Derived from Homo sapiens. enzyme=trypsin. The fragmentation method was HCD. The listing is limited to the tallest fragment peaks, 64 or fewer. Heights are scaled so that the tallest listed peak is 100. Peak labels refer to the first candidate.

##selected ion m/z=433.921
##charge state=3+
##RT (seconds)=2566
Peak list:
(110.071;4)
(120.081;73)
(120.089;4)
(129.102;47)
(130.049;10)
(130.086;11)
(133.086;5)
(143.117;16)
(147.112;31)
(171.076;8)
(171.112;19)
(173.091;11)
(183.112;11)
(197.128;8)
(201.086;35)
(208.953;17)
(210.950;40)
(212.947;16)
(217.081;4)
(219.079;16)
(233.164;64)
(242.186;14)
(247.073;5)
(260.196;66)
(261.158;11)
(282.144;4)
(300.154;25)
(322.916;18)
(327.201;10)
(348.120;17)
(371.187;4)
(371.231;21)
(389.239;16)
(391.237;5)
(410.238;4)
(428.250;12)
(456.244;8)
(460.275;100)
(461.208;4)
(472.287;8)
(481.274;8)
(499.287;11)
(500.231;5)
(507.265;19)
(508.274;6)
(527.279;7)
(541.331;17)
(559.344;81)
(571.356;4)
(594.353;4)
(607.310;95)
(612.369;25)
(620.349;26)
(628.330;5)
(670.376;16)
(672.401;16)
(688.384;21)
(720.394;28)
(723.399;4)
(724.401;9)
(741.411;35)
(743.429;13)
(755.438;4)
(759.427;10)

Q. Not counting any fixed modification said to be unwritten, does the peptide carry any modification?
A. The answer is no.

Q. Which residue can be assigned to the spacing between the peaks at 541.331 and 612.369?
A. A gap of 71.038 fits alanine (A), residue mass 71.037.

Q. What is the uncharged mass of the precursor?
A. Applying (m/z − 1.00728) × 3 yields 1298.741 Da.

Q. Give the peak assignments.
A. 147.112 y1, 260.196 y2, 389.239 y3, 460.275 y4, 559.344 y5, 688.384 y6, 759.427 y7, 242.186 b2, 541.331 b5, 612.369 b6, 741.411 b7, 129.102 y1-18, 130.086 y1-17, 371.231 y3-18, 670.376 y6-18, 594.353 b6-18, 723.399 b7-18, 428.250 parent-17^3+, 282.144 internal GLE-18, 300.154 internal GLE

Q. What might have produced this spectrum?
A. LKGLEAEVAELK
Reliability: confident

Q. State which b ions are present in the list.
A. b2, b5, b6 and b7.